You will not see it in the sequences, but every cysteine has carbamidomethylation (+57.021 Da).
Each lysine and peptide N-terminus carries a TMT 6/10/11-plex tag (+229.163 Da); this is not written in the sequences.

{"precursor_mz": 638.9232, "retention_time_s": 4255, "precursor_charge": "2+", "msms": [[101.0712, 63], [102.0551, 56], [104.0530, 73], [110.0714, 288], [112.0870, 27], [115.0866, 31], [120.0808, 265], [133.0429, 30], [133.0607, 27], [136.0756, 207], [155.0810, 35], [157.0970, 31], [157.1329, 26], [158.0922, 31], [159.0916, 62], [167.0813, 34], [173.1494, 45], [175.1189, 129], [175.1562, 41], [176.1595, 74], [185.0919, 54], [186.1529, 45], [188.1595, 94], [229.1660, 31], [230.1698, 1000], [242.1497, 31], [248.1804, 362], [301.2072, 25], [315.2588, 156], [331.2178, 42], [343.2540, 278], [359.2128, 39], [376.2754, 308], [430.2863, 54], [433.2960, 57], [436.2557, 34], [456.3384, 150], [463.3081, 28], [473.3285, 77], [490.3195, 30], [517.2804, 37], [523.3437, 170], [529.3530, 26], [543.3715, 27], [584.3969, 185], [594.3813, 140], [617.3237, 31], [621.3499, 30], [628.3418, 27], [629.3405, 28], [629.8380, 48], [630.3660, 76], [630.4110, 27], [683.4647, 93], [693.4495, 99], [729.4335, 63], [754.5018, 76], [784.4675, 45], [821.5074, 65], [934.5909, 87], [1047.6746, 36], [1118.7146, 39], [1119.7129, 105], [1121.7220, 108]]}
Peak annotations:
imm Q 101.07
imm F 120.08
cleaved tag 230.17
a1+ 315.26
b1+ 343.25
y1+ 376.28
b2+ 456.34
y2+ 523.34
b3+ 584.40
y3+ 594.38
prec-NH3++ 630.41
b4+ 683.46
y4+ 693.45
b5+ 754.50
y5+ 821.51
y6+ 934.59
Ranking:
* LLQVAFK (0.99)
Chemical formula: C56[13C]8H107N11[15N]2O13
Calculated mass: 1275.8320 Da
Precursor error: -0.2 ppm
Intensity explained: 51%
Backbone bonds with an ion: 6 of 6
From protein: Microtubule-associated protein RP/EB family member 1 (MAPRE1, A0A669CPG3)
Species: Oreochromis niloticus
Probable co-eluting peptide: EASLVIAESPSALQLR (3+), giving y1+ 175.12, b3+ 517.28, b4+ 630.37, b5+ 729.43, y7+ 784.47

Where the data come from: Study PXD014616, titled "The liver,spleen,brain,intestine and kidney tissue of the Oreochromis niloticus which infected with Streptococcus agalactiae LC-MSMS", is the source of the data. The sample was taken from Oreochromis niloticus niloticus. Recorded for this sample: fraction: 10. Enzymatic digestion was performed using trypsin. For these measurements the instrument was Q Exactive and fragmentation was done by HCD.